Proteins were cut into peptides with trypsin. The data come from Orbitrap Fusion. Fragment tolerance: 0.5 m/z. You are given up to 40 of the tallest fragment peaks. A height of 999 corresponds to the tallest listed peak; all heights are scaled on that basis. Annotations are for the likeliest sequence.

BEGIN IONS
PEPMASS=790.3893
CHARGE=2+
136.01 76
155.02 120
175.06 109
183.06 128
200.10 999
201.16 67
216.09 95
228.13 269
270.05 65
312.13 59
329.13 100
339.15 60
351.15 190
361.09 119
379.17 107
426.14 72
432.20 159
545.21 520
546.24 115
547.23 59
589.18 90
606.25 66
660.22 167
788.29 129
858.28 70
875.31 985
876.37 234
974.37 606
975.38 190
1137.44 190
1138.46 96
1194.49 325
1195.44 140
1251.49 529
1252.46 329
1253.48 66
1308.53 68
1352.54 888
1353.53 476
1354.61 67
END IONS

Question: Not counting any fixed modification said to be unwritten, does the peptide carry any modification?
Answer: No, none to report.

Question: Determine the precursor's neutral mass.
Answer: Taking the proton mass 1.00728 off the m/z and then multiplying by 2 gives 1578.764 Da.

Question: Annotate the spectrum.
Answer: imm(Y) (136.01), y1 (175.06), a2 (200.10), b2 (228.13), b3-NH3 (312.13), b3 (329.13), y3 (361.09), b5-NH3 (426.14), y4 (432.20), y5 (545.21), y5 M+1 (546.24), b6-NH3 (589.18), b6 (606.25), y6 (660.22), y7 (788.29), y8-NH3 (858.28), y8 (875.31), y8 M+1 (876.37), y9 (974.37), y9 M+1 (975.38), y10 (1137.44), y10 M+1 (1138.46), y11 (1194.49), y11 M+1 (1195.44), y12 (1251.49), y12 M+1 (1252.46), y13 (1352.54), y13 M+1 (1353.53)

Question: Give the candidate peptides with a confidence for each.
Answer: NITGGYVSQDLAGER
Estimated confidence: 99%
Alternative assignments: none

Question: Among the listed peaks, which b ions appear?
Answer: b2, b3 and b6.

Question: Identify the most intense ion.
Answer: Ion: a2. m/z: 200.10. Corresponds to the first 2 residues (NI), charge 1+, minus CO.

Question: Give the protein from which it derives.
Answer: Protochlorophyllide reductase (Tery_0109, Q11A66), residues 251 to 265.

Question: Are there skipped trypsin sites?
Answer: No site was missed.